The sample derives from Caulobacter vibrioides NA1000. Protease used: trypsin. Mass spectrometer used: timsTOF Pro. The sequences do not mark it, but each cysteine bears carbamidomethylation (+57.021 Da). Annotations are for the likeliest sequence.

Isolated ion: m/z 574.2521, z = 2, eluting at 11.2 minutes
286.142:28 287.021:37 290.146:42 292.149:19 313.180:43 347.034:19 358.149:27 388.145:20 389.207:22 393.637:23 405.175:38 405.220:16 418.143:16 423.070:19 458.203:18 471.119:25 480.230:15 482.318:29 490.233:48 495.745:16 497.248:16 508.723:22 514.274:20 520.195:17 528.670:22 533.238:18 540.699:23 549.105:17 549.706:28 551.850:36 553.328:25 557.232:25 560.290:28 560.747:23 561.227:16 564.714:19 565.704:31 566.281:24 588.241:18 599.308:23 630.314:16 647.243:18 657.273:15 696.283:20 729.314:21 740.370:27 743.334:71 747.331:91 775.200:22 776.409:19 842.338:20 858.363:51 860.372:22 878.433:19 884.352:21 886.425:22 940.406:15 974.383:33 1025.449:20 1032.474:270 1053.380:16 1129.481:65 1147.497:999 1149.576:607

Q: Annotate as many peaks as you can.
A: y2 at 290.15; y3-NH3 at 388.15; y3 at 405.18; b4 at 458.20; y7-H2O at 729.31; b7 at 743.33; y7 at 747.33; b8 at 858.36; y9 at 1032.47; prec at 1147.50

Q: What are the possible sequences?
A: DERGEGVDDR, probability 99%

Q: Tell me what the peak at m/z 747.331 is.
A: Ion y7 is the peak at m/z 747.331: the last 7 residues (GEGVDDR), charge 1+.

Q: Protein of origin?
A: Tim44-like domain protein (CCNA_03857, A0A0H3CE89), residues 162 to 171.